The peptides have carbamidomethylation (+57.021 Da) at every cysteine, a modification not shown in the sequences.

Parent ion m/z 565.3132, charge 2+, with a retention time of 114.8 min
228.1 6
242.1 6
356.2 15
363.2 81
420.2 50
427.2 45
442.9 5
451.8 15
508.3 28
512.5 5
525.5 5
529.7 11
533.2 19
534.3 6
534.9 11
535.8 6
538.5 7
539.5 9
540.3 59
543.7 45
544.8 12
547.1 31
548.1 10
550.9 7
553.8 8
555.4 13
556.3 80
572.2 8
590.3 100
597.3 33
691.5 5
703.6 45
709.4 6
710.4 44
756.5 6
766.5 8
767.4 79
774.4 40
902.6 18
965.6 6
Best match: (+43.01)-ALQALGLGSEK (confidence 0.90)
Modifications: carbamylation on the N-terminus
Elemental formula: C48H84N14O17
Precursor error: -1.8 ppm
Matched intensity: 79%
Bond coverage: 8 of 10
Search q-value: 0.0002
From protein: Negative regulator of genetic competence ClpC/MecB (clpC, P37571)
Location: 49-59
Stretches of unproven order: S9-K11
Fragment ions:
590.3,y6
363.2,y3
556.3,parent-H2O^2
767.4,b8
540.3,b5
420.2,y4
703.6,y7
427.2,b4
710.4,b7
774.4,y8
597.3,b6
508.3,y10^2
533.2,y5
902.6,y9
451.8,y9^2
356.2,b3
572.2,y6-H2O
228.1,b2
965.6,b10-H2O
756.5,y8-H2O
534.3,y5 M+1
442.9,y9-H2O^2

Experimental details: The sample was prepared from Bacillus subtilis subsp. subtilis str. 168. It compares small protein enrichment on small-pore solid phase material, alternative proteases to trypsin (Lys-C, Arg-C, chymotrypsin) and a proteogenomic search database, and applies the protocol to cells grown under 14 conditions. Sample details: strain: 168 trp+; material: cells; extract: Lys-C digest; method: LTQ Orbitrap Elite, CID. Digestion: trypsin. Fragmentation used: CID. The fragment scans are low resolution (about ±0.5 m/z).